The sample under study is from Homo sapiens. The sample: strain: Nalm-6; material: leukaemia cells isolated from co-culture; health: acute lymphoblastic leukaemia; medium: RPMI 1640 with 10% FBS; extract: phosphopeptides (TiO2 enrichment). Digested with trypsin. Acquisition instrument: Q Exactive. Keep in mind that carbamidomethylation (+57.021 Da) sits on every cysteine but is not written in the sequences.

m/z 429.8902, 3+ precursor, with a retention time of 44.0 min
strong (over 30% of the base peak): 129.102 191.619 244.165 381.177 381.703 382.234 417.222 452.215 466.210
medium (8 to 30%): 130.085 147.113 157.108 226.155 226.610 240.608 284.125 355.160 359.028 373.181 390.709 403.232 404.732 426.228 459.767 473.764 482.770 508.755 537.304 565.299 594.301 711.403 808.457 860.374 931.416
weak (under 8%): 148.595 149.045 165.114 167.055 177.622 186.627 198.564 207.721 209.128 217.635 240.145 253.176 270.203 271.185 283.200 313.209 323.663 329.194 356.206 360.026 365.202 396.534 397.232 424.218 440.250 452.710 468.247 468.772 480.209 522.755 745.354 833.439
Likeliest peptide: RRS[Phospho]PPADAIPK
Conf.: near certain, 99%
Other possibilities: nothing close
Modifications: phosphorylation on S3
Elemental formula: C52H91N18O18P
Theoretical neutral mass: 1286.6496 Da
Mass error: -0.7 ppm
Share of listed intensity explained: 75%
Cleavages seen: 8 of 10
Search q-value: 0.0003
Protein's organism: Homo sapiens
Measured neutral mass: 1286.649 Da
Annotated peaks: y2+ (244.165) | b8++ (466.210) | b3-H3PO4+ (382.234) | b7-H3PO4++ (381.703) | b3-H3PO4++ (191.619) | a3+ (452.215) | y1-H2O+ (129.102) | b8-H3PO4++ (417.222) | internal PPAD (381.177) | y2-H2O+ (226.155) | y1+ (147.113) | internal PPADAI (565.299) | b8+ (931.416) | b3++ (240.608) | b9-H3PO4++ (473.764) | b7+ (860.374) | y8+ (808.457) | y8++ (404.732) | b6++ (373.181) | y1-NH3+ (130.085) | internal PADA (355.160) | b2++ (157.108) | y7+ (711.403) | internal PAD (284.125) | p-H3PO4+++ (397.232) | b3+ (480.209) | internal PADAI (468.247) | b9++ (522.755) | b8-H3PO4+ (833.439) | p-NH3+++ (424.218) | b4-H3PO4++ (240.145) | b2+ (313.209) | b6+ (745.354) | y7++ (356.206) | b2-NH3++ (148.595)